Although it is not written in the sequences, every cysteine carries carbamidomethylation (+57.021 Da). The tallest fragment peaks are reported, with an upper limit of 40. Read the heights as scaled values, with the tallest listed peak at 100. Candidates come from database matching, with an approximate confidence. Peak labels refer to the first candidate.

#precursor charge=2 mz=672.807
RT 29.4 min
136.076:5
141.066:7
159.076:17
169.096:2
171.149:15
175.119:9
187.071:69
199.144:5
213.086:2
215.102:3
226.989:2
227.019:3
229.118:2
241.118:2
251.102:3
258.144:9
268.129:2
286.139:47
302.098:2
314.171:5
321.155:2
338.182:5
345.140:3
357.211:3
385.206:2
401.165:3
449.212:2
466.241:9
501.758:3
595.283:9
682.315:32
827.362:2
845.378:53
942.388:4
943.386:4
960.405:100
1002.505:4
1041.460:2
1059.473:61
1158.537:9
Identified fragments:
y1: 175.119
y2: 338.182
y3: 466.241
y4: 595.283
y5: 682.315
y6: 845.378
y7: 960.405
y8: 1059.473
y9: 1158.537
b2: 187.071
b3: 286.139
b4: 385.206
y2-NH3: 321.155
y3-NH3: 449.212
y6-H2O: 827.362
y7-H2O: 942.388
y7-NH3: 943.386
y8-H2O: 1041.460
b3-H2O: 268.129
a2: 159.076
a3: 258.144
a4: 357.211
int VV-CO: 171.149
int VV: 199.144
int VD: 215.102
int EV: 229.118
int YS: 251.102
int VVD: 314.171
int SEQ: 345.140
Imm-Y: 136.076
Top candidate: GEVVDYSEQYR
Certainty: confident
Modified residues: none
Formula: C58H85N15O22
Matched intensity: 95%
Bonds covered: 9 of 10
Organism: Homo sapiens
Precursor neutral mass: 1343.599 Da
Order not shown by the fragments: G1-E2

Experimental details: The sample comes from Homo sapiens. The digest was prepared with trypsin. The spectra come from Orbitrap Exploris 480, and fragmentation was by HCD.